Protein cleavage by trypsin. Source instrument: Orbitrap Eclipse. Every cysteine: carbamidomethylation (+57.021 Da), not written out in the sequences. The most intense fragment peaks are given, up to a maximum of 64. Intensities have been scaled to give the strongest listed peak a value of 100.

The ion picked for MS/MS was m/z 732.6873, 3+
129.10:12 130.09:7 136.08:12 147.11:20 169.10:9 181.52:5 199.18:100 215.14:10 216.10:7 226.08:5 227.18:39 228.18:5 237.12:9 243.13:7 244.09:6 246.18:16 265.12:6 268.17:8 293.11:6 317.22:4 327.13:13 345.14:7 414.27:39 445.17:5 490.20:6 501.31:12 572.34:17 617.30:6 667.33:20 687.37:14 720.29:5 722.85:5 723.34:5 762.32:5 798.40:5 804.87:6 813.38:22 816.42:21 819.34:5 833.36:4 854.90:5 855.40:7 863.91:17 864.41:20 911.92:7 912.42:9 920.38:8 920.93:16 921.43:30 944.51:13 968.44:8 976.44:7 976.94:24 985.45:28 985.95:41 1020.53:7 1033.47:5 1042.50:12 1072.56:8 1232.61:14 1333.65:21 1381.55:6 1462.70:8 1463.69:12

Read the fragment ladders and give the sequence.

With a charge of 3+, the precursor at m/z 732.6873 amounts to 2195.040 Da as a neutral molecule.

For the y series, read from the C-terminus and start from water plus a proton (19.018):
y1 147.11: +128.09 = K
y2 246.18: +99.07 = V
y3 317.22: +71.04 = A
y4 414.27: +97.05 = P
y5 501.31: +87.04 = S
y6 572.34: +71.03 = A
y7 687.37: +115.03 = D
y8 816.42: +129.05 = E
y9 944.51: +128.09 = K
y10 1072.56: +128.05 = Q
y11 1232.61: +160.05 = C(+57.02)
y12 1333.65: +101.04 = T
y13 1462.70: +129.05 = E
Going from the last y ion to the whole peptide (MH+): 733.35 = a gap that this step does not resolve

These steps get as far as [gap 733.35]ETCQKEDASPAVK, leaving the gaps open.

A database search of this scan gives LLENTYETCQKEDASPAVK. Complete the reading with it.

- LLENTY: calculated 733.365, observed 733.35
Calculated mass 2195.042 Da; observed 2195.040 Da.

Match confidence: 0.99
What each peak is:
* 129.10 = y1-18
* 130.09 = y1-17
* 136.08 = immonium Y
* 147.11 = y1
* 169.10 = internal PA
* 199.18 = a2
* 215.14 = internal LE-28
* 216.10 = internal NT
* 226.08 = internal EN-18
* 227.18 = b2
* 237.12 = internal TY-28
* 243.13 = internal LE
* 244.09 = internal EN
* 246.18 = y2
* 265.12 = internal TY
* 268.17 = internal PAV
* 293.11 = internal YE
* 317.22 = y3
* 327.13 = internal ENT-18
* 345.14 = internal ENT
* 414.27 = y4
* 501.31 = y5
* 572.34 = y6
* 667.33 = y12^2
* 687.37 = y7
* 722.85 = y13-18^2
* 723.34 = y13-17^2
* 798.40 = y8-18
* 804.87 = y14-17^2
* 813.38 = y14^2
* 816.42 = y8
* 854.90 = y15-18^2
* 855.40 = y15-17^2
* 863.91 = y15^2
* 864.41 = y15^2 isotope
* 911.92 = y16-18^2
* 912.42 = y16-17^2
* 920.93 = y16^2
* 921.43 = y16^2 isotope
* 944.51 = y9
* 976.44 = y17-18^2
* 976.94 = y17-17^2
* 985.45 = y17^2
* 985.95 = y17^2 isotope
* 1033.47 = y18-17^2
* 1072.56 = y10
* 1232.61 = y11
* 1333.65 = y12
* 1462.70 = y13
* 1463.69 = y13 isotope